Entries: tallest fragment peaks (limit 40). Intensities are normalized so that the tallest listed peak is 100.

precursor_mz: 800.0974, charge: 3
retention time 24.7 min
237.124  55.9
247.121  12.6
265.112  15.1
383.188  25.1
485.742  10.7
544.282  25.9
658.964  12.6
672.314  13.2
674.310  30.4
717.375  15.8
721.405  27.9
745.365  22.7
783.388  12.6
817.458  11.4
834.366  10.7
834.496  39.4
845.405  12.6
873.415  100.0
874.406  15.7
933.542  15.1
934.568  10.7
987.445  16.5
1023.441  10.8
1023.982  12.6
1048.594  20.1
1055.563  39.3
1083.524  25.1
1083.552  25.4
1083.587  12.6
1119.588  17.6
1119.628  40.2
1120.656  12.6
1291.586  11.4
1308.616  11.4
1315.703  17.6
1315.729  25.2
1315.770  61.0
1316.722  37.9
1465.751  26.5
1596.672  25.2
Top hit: SRTEAEAQPLPVADVLSFLQAR - probable
Modified residues: none
Theoretical neutral mass: 2397.2652 Da
Mass error: +2.1 ppm
Matched intensity: 50%
Bonds covered: 10 of 21
Residues the ladder does not order: S1-E6, P11-V12, S17-R22
Fragment ions:
- y6, 721.405
- y7 +L, 834.496
- y8 +V, 933.542
- y9 +D, 1048.594
- y10 +A, 1119.628
- y12 +PV, 1315.729
- b6, 674.310
- b7 +A, 745.365
- b8 +Q, 873.415
- b9^2 +P, 485.742
- b10 +L, 1083.552
- b14, 1465.751
- y7-17, 817.458
- a10, 1055.563
- y12+i, 1316.722

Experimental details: Digestion: trypsin. Mass spectrometer used: Q Exactive HF.